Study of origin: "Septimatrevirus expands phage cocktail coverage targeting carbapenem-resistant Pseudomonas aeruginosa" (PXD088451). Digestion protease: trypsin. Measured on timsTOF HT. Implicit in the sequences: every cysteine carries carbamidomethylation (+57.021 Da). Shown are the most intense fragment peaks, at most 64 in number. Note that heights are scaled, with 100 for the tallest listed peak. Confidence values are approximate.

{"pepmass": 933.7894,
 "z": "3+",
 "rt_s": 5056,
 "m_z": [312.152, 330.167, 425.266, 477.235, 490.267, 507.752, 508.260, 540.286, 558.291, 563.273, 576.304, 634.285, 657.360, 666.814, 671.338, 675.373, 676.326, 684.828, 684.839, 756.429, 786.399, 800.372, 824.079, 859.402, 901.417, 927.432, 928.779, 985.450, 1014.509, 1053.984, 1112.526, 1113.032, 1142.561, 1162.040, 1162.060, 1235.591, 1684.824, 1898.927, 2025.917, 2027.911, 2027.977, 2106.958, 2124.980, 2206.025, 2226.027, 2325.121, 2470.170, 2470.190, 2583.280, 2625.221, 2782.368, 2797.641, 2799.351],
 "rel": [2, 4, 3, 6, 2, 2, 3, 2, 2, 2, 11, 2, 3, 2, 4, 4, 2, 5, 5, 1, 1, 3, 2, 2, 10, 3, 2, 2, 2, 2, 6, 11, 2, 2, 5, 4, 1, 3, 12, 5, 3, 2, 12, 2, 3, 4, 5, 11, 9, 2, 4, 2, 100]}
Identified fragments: 425.266 = y3, 540.286 = y4, 671.338 = y5, 800.372 = y6, 901.417 = y7, 1014.509 = y8, 507.752 = y8++, 1142.561 = y9, 684.828 = y11++, 927.432 = y16++, 2025.917 = y18, 2124.980 = y19, 1112.526 = y20++, 1162.060 = y21++, 2470.190 = y22, 1235.591 = y22++, 2583.280 = y23, 330.167 = b3, 477.235 = b4, 576.304 = b5, 675.373 = b6, 1898.927 = b18, 2625.221 = b24, 563.273 = y9-NH3++, 676.326 = y11-NH3++, 2106.958 = y19-H2O, 1053.984 = y19-H2O++, 2206.025 = y20-H2O, 312.152 = b3-H2O, 558.291 = b5-H2O, 657.360 = b6-H2O, 756.429 = b7-H2O, 2470.170 = b23-H2O, 2799.351 = precursor, 1113.032 = y20++ isotope
Likeliest peptide: DTLFVVVGDHGFGSPEQLTEMDLHR
Est. probability: 99%
Calculated monoisotopic mass: 2798.3334 Da; Matched intensity: 85%; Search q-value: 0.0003; Precursor neutral mass: 2798.346 Da; Stretches of unproven order: D1-T2, G8-D9, H10-S14, P15-E16, L23-H24